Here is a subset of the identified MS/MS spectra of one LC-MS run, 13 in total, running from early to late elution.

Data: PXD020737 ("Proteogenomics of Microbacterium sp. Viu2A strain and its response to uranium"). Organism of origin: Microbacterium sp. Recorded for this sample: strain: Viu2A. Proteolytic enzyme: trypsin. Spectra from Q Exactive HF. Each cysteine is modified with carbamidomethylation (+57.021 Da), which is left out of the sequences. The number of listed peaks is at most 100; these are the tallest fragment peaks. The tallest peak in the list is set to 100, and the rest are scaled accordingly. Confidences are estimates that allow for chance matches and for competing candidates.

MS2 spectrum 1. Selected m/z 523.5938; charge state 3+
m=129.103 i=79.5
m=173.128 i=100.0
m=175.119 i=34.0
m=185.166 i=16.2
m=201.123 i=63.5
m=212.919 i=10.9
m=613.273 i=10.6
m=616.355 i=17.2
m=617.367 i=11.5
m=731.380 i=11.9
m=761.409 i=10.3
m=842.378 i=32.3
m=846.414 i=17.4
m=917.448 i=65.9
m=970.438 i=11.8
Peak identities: y1 +R (175.119); y5 (613.273); y7 +TQ (842.378); y9 +GA (970.438); b2 +SL (201.123); a2 (173.128)
Proposed sequence: SLLVGEGATQADHDR, probability 90%

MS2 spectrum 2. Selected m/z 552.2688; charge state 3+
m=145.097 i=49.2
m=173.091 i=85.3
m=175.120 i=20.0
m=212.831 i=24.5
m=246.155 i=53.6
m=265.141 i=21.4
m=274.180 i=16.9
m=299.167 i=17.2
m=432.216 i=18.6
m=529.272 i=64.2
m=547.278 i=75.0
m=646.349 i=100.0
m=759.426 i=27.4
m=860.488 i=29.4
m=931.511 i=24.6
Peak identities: y1 +R (175.120); y2 +A (246.155); y4 +GE (432.216); y5 +P (529.272); y5^2+ (265.141); y11-NH3^2+ (547.278)
Proposed sequence: SGDWVRPGEAAPGEAR, probability 90%

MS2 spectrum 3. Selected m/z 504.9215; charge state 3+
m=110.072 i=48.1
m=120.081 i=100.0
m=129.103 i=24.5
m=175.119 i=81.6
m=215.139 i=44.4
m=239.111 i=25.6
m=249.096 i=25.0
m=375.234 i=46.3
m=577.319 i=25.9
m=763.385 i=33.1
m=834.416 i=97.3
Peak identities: y1 +R (175.119); y3 +LS (375.234); y5 +AM (577.319); y7 +DA (763.385); y8 +A (834.416); a2 (215.139); imm H (110.072)
Proposed sequence: ELAVEHADAAMLSR, probability 90%

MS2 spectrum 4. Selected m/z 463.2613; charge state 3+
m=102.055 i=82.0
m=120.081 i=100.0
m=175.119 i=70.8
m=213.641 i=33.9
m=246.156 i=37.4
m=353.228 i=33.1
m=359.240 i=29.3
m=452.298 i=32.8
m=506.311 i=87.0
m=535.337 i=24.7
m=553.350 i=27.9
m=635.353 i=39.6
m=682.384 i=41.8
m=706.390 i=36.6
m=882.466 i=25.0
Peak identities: y1 +R (175.119); y2 +A (246.156); y3 +L (359.240); y4 +F (506.311); y5 +E (635.353); y6 +A (706.390); b3 +RPV (353.228); b4 +V (452.298); b5 +T (553.350); b6 +E (682.384); b8 +AE (882.466); b5-H2O (535.337); imm E (102.055); imm F (120.081)
Proposed sequence: RPVVTEAEFLAR, probability 99%

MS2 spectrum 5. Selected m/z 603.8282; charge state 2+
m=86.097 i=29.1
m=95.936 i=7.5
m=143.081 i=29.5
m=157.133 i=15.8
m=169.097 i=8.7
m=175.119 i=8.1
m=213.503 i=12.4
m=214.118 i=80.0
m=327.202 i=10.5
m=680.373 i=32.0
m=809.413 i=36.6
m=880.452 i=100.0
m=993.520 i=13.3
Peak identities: y1 +R (175.119); y6 (680.373); y7 +E (809.413); y8 +A (880.452); b2 +AA (143.081); b3 +A (214.118); b4 +I (327.202); imm L/I (86.097)
Proposed sequence: AAAIAESFTVAR, probability 99%

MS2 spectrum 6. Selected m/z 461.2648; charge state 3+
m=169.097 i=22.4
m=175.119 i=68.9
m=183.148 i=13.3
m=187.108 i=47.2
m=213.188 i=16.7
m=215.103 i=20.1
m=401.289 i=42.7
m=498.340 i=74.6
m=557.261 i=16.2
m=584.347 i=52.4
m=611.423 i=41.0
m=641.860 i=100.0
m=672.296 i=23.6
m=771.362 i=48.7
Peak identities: y1 +R (175.119); y3 +LI (401.289); y4 +P (498.340); y5 +L (611.423); y10^2+ (584.347); y11^2+ +D (641.860); b2 +VD (215.103); b7 (771.362); a2 (187.108)
Proposed sequence: VDEVRGDLPLIR, probability 99%

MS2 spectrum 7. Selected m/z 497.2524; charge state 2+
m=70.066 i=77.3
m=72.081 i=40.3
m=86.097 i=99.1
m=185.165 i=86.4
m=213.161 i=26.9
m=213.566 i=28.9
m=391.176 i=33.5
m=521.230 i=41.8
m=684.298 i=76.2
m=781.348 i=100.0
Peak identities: y3 +CWR (521.230); y4 +Y (684.298); y5 +P (781.348); y5^2+ (391.176); b2 +VL (213.161); a2 (185.165); imm P (70.066); imm V (72.081); imm L/I (86.097)
Proposed sequence: VLPYCWR, probability 99%

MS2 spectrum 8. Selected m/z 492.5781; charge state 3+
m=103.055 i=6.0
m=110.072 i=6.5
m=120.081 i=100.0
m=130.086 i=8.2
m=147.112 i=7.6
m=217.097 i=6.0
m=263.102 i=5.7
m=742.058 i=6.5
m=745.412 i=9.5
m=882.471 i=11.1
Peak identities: y1 +K (147.112); y7 (745.412); y8 +H (882.471); b2 +FD (263.102); y1-NH3 (130.086); imm H (110.072); imm F (120.081)
Proposed sequence: FDTMVHAADDILK, probability 90%

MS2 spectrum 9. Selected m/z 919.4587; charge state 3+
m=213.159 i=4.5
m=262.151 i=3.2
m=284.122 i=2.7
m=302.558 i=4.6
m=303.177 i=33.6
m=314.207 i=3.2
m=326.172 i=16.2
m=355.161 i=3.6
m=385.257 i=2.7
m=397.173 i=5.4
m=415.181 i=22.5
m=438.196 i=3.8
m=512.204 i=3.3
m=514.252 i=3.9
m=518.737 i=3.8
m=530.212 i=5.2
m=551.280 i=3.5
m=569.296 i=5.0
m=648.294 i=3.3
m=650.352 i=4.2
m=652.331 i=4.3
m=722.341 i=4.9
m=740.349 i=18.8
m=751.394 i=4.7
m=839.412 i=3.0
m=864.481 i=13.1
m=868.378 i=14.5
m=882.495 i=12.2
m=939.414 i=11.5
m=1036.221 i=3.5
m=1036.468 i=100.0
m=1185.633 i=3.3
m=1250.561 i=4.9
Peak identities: y2 +QR (303.177); y5 +TED (648.294); y7 +GY (868.378); y8 +A (939.414); y9 +P (1036.468); y9^2+ (518.737); y11 +DV (1250.561); b2 +VL (213.159); b3 +T (314.207); b9 (882.495); y6-H2O^2+ (397.173); b7-H2O (650.352); b8-H2O (751.394); b9-H2O (864.481); int(PDA) (284.122); int(PID) (326.172); int(PDAA) (355.161); int(DPTT) (415.181); int(PTTDV) (514.252); int(PDAATL) (569.296)
Proposed sequence: VLTPDAATLPIDPTTDVPAGYTEDQR, probability 90%

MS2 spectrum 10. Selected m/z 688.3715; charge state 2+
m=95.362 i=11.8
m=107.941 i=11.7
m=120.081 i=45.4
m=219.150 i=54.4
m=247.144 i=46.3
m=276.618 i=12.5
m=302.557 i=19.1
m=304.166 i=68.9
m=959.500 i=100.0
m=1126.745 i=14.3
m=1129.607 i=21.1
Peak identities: y8 (959.500); y10 +GL (1129.607); b2 +FV (247.144); b3 +G (304.166); a2 (219.150); imm F (120.081)
Proposed sequence: FVGLPTWEAISR, probability 85%

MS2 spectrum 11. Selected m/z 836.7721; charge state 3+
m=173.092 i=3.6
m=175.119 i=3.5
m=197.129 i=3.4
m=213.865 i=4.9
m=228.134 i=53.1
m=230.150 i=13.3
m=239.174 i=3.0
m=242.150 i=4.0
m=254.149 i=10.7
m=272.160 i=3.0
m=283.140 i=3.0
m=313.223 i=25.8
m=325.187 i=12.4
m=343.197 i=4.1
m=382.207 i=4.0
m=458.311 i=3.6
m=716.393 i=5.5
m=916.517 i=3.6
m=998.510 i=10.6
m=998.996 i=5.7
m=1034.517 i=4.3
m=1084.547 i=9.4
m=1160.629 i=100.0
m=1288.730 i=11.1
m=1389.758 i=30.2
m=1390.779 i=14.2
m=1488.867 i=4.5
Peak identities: y1 +R (175.119); y4 +VIA (458.311); y6 +EE (716.393); y8 +SL (916.517); y10 +PF (1160.629); y11 +K (1288.730); y12 +T (1389.758); y13 +V (1488.867); y18^2+ (998.510); y20^2+ +TA (1084.547); b3 +VAG (228.134); int(TA) (173.092); int(TK) (230.150); int(AGL) (242.150); int(GLT-H2O) (254.149); int(GLT) (272.160); int(AGLT) (343.197)
Proposed sequence: VAGLTAGGDDYVTKPFSLEEVIAR, probability 90%

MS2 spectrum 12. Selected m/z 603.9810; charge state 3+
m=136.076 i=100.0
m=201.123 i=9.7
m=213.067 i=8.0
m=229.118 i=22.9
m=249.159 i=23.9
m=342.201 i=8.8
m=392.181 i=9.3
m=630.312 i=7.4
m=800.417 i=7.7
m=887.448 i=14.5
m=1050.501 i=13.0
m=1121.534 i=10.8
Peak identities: y5 (630.312); y7 +AV (800.417); y8 +S (887.448); y9 +Y (1050.501); y10 +A (1121.534); b3 +YLD (392.181); a2 (249.159); int(LD-CO) (201.123); int(LD) (229.118); int(LDL) (342.201); imm Y (136.076)
Proposed sequence: YLDLLAAYSAVNFGHR, probability 90%

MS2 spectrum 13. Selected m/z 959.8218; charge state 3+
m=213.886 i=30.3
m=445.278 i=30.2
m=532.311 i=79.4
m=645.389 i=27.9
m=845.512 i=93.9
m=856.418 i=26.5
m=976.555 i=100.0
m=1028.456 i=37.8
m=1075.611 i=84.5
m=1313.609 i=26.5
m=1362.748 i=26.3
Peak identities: y4 (445.278); y5 +S (532.311); y6 +I (645.389); y8 +SI (845.512); y9 +M (976.555); y10 +V (1075.611); y13 +DTA (1362.748); b8 (856.418); b10 +GD (1028.456); b13-H2O (1313.609)
Proposed sequence: DVAEGREVGDTTTLADTAVMSIISAQVK, probability 90%